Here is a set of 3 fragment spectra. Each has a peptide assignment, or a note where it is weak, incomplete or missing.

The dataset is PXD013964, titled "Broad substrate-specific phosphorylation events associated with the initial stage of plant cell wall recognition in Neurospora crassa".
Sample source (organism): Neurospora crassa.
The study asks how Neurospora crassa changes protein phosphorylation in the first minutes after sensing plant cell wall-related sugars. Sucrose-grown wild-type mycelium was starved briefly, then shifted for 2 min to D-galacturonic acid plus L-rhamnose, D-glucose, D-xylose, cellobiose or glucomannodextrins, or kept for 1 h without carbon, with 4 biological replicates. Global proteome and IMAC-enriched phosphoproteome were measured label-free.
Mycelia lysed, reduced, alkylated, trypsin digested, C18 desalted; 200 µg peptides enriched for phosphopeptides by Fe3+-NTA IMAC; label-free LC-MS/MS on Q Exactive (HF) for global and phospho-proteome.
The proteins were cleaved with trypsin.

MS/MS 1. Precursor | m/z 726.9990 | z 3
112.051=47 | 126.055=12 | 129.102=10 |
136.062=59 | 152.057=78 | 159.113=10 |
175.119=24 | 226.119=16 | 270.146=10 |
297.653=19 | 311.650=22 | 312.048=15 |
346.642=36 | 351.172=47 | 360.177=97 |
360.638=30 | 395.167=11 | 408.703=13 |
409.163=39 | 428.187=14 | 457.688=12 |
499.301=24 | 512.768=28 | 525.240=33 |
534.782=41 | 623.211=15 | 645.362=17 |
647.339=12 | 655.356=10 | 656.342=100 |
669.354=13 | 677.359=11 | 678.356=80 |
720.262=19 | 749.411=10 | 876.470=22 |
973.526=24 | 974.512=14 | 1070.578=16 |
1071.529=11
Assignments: no assignments
Likeliest peptide: no reliable match
Observed mass: 2177.975 Da

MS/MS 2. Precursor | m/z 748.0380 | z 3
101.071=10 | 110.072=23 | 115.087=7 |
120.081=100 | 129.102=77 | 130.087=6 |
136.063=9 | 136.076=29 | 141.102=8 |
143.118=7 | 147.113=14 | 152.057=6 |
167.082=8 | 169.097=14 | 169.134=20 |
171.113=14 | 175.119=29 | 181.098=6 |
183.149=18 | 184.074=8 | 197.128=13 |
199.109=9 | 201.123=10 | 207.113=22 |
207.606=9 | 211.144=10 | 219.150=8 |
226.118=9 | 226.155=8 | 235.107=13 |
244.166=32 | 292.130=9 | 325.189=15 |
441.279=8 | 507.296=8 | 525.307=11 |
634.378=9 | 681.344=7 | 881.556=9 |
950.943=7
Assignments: 120.081 F immonium, 129.102 y1-H2O, 244.166 y2, 136.076 Y immonium, 207.113 a2, 325.189 internal PVQ, 147.113 y1, 235.107 b2, 525.307 internal PVQSL, 101.071 Q immonium, 881.556 y8, 292.130 b3, 226.155 y2-H2O, 441.279 y8++, 130.087 y1-NH3
Likeliest peptide: YAGLEVES[Phospho]PTSFPVQSLIPK
P(correct): 45%
Close rivals: YAGLEVESPTS[Phospho]FPVQSLIPK, probability 20%; YAGLEVESPT[Phospho]SFPVQSLIPK, probability 5%
Localization is not certain.
Observed mass: 2241.092 Da

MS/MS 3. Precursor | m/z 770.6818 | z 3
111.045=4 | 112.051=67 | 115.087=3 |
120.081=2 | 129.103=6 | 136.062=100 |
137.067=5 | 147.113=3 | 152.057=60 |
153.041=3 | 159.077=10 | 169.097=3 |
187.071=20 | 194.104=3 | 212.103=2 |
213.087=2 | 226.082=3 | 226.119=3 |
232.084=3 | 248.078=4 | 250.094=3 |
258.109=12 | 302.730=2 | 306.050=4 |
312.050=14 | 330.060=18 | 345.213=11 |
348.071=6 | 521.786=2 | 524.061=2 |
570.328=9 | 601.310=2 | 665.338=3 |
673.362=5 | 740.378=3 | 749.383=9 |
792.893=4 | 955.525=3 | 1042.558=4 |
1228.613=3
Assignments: 187.071 b2, 258.109 b3, 345.213 y3, 159.077 a2, 749.383 y15++, 570.328 y5, 129.103 y1-H2O, 792.893 y16++, 1042.558 y10, 147.113 y1, 665.338 y13++, 1228.613 y12, 955.525 y9, 740.378 y15-H2O++, 521.786 y10++
Likeliest peptide: DAAAS[Phospho]GTASPATGESGEAKPQPTK isolated at M+1
P(correct): 90%
Close rivals: n/a
Modifications: phosphorylation on S5; Cleavages seen: 11 of 23; Observed mass: 2309.024 Da (M+1 peak)